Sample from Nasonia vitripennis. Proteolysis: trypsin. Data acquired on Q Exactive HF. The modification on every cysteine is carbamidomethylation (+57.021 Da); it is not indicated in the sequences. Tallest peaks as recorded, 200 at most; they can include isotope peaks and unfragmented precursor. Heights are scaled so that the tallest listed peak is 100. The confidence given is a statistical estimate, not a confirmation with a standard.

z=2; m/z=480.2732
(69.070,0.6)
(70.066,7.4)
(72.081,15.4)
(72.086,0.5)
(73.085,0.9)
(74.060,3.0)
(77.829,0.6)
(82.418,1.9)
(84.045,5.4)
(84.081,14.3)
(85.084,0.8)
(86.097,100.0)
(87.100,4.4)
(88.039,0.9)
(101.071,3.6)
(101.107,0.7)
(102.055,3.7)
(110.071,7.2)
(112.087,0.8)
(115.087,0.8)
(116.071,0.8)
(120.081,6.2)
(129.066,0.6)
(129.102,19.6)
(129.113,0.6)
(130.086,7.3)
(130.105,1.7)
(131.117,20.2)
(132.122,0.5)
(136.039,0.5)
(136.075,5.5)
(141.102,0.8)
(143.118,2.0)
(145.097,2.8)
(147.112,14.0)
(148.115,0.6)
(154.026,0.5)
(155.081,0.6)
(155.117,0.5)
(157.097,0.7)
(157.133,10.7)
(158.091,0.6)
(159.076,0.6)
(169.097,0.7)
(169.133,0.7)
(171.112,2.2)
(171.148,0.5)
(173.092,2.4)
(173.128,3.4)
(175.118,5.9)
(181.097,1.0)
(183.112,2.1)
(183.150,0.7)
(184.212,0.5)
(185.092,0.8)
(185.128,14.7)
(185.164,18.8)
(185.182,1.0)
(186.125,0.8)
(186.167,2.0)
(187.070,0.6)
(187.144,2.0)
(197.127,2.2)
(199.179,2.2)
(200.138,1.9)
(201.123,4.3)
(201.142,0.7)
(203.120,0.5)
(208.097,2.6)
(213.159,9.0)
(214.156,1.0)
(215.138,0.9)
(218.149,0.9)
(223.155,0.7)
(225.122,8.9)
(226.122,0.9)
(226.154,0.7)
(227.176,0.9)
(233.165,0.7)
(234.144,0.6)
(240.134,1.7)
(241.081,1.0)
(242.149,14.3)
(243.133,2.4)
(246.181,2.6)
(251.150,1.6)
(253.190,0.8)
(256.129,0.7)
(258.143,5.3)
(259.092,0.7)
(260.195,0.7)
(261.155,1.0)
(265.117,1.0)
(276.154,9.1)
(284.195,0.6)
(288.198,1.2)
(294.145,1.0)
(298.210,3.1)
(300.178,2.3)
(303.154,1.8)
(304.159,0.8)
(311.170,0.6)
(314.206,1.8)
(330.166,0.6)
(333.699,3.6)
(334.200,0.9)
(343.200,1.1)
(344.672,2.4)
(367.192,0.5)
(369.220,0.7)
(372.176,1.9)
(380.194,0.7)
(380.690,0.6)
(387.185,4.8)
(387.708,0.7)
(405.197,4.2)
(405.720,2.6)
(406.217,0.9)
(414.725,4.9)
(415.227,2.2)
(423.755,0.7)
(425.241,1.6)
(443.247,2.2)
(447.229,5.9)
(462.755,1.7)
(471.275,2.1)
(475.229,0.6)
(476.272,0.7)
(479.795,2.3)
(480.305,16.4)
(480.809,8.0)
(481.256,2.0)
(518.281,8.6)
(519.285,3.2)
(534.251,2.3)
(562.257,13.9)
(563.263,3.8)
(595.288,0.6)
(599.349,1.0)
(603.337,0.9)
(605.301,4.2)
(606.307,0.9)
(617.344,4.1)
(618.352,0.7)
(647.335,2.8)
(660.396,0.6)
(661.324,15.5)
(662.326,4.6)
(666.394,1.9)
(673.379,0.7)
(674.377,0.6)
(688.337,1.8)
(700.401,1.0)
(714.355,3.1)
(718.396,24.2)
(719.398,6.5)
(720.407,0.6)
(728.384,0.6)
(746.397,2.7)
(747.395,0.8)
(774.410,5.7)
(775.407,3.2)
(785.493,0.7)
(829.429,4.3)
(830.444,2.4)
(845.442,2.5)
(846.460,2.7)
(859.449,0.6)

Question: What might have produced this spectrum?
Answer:
#1 LQTVLEEK [0.99]

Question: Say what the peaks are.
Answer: 72.081 [immonium V], 73.085 [immonium V iso1], 74.060 [immonium T], 84.045 [immonium E-18], 84.081 [immonium K-17], 85.084 [immonium K-17 iso1], 86.097 [immonium L/I], 87.100 [immonium L/I iso1], 101.071 [immonium Q], 101.107 [immonium K], 102.055 [immonium E], 129.102 [y1-18], 130.086 [y1-17], 130.105 [y1-18 iso1], 147.112 [y1], 148.115 [y1 iso1], 173.128 [TV-28 internal], 183.112 [TV-18 internal], 185.164 [VL-28 internal], 186.167 [VL-28 internal iso1], 201.123 [TV internal], 213.159 [VL internal], 214.156 [a2], 215.138 [LE-28 internal], 225.122 [b2-17], 241.081 [EE-18 internal], 242.149 [b2], 243.133 [LE internal], 258.143 [y2-18], 259.092 [EE internal], 276.154 [y2], 314.206 [TVL internal], 343.200 [b3], 372.176 [LEE internal], 387.185 [y3-18], 405.197 [y3], 414.725 [y7-18^2+], 415.227 [y7-18^2+ iso1], 425.241 [b4-17], 443.247 [TVLE internal], 518.281 [y4], 519.285 [y4 iso1], 617.344 [y5], 618.352 [y5 iso1], 718.396 [y6], 719.398 [y6 iso1], 720.407 [y6 iso2], 829.429 [y7-17], 846.460 [y7]